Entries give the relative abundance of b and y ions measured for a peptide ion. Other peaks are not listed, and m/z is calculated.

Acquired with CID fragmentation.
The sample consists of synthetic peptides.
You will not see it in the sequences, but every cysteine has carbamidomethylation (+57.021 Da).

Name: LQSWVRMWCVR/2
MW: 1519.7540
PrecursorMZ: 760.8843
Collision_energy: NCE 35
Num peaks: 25
242.15 27 b2
274.19 18 y2
329.18 18 b3
385.72 9 b6++
434.22 27 y3
454.22 5 y6++
503.76 18 y7++
515.26 9 b4
544.28 14 b8++
596.80 18 y8++
614.33 18 b5
620.30 64 y4
624.29 27 b9++
640.31 45 y9++
673.83 18 b10++
704.34 100 y10++
751.34 77 y5
770.43 36 b6
901.47 23 b7
907.44 14 y6
1006.51 9 y7
1087.55 45 b8
1247.58 36 b9
1279.62 14 y9
1346.65 77 b10

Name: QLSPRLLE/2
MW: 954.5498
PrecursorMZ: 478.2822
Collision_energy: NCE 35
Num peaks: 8
148.06 50 y1
242.15 33 b2
261.14 33 y2
314.19 67 y5++
357.71 50 y6++
404.76 33 b7++
627.38 100 y5
714.41 100 y6

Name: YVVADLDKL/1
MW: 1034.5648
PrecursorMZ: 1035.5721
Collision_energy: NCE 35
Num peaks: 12
362.21 15 b3
375.22 10 y3
433.24 9 b4
488.31 33 y4
548.27 39 b5
603.33 30 y5
661.36 52 b6
674.37 46 y6
773.44 49 y7
776.38 100 b7
872.51 4 y8
904.48 48 b8

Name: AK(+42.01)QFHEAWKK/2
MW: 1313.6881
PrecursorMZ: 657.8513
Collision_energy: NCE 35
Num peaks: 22
242.15 24 b2
275.21 10 y2
327.67 4 b5++
331.19 1 y5++
370.21 14 b3
399.72 4 y6++
461.29 14 y3
473.25 11 y7++
517.28 6 b4
520.75 4 b8++
532.32 24 y4
537.28 6 y8++
584.80 9 b9++
622.33 21 y9++
661.37 1 y5
783.38 23 b6
798.43 23 y6
854.42 44 b7
945.49 40 y7
1040.49 100 b8
1073.55 40 y8
1168.59 37 b9

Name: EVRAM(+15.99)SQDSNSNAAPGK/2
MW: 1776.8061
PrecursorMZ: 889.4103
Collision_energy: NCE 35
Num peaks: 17
301.19 51 y3
372.22 7 y4
385.22 2 b3
443.26 5 y5
603.29 2 b5
644.34 2 y7
703.80 7 b13++
739.32 5 b14++
775.35 5 y15++
818.38 2 b7
824.89 37 y16++
845.41 39 y9
933.41 34 b8
960.44 5 y10
1335.56 2 b12
1406.60 15 b13
1477.63 100 b14

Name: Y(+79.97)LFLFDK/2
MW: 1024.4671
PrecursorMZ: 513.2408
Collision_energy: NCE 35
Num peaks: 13
147.11 2 y1
262.14 13 y2
335.18 1 y5++
357.12 45 b2
391.73 2 y6++
409.21 31 y3
504.19 100 b3
522.29 28 y4
617.27 18 b4
669.36 100 y5
764.34 18 b5
782.44 5 y6
879.37 8 b6

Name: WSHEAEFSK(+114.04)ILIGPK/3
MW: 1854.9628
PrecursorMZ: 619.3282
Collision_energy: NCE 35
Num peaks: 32
244.17 10 y2
274.12 13 b2
301.19 61 y3
370.65 21 b6++
411.18 8 b3
414.27 45 y4
441.79 32 y7++
444.19 6 b7++
485.31 31 y8++
487.70 6 b8++
527.36 69 y5
540.22 11 b4
558.84 63 y9++
608.77 18 b9++
611.26 10 b5
623.36 1 y10++
640.44 100 y6
658.88 7 y11++
665.31 30 b10++
721.86 24 b11++
723.40 30 y12++
740.30 35 b6
778.40 56 b12++
791.93 68 y13++
806.91 15 b13++
835.45 27 y14++
855.44 7 b14++
882.58 20 y7
887.37 31 b7
969.61 10 y8
974.40 14 b8
1116.68 3 y9

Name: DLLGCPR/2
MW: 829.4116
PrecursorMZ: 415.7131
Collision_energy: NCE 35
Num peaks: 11
175.12 1 y1
229.12 61 b2
272.17 6 y2
301.66 16 y5++
342.20 46 b3
358.20 3 y6++
399.22 6 b4
432.20 8 y3
489.22 95 y4
559.25 4 b5
602.31 100 y5